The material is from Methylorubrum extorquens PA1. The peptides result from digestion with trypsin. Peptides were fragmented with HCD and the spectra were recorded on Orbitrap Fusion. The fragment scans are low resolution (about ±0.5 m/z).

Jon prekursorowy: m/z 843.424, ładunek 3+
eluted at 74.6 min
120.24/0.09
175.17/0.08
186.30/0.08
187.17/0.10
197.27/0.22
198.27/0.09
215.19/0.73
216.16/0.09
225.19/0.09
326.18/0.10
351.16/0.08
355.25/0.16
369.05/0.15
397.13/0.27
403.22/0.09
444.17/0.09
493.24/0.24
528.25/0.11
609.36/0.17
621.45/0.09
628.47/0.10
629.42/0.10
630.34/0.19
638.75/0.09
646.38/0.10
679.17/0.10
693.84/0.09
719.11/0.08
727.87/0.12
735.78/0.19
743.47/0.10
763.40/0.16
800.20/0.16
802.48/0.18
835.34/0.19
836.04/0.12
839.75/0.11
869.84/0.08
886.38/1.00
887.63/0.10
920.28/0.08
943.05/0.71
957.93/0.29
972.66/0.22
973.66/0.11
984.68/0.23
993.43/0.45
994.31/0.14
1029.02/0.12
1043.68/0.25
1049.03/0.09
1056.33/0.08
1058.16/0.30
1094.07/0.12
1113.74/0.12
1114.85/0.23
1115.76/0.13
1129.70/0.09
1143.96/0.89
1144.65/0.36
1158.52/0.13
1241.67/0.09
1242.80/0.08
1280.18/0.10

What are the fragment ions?
a2+ 215.19
b2-H2O+ 225.19
b4-H2O+ 397.13
y4+ 493.24
y10++ 621.45
y5+ 630.34
y12++ 735.78
y6+ 743.47
y13++ 800.20
y14++ 835.34
y15++ 886.38
y8+ 984.68
y17++ 993.43
y9+ 1113.74
y20++ 1143.96
y10+ 1241.67
y10+ isotope 1242.80

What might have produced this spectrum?
EIGDETITAEDLKEQLIHSMQK - very strong, 99%

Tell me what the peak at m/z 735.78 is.
The peak at m/z 735.78 comes from y12++, that is, the last 12 residues (DLKEQLIHSMQK), charge 2+.

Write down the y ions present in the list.
y4, y5, y6, y8, y9, y10, y12, y13, y14, y15, y17 and y20.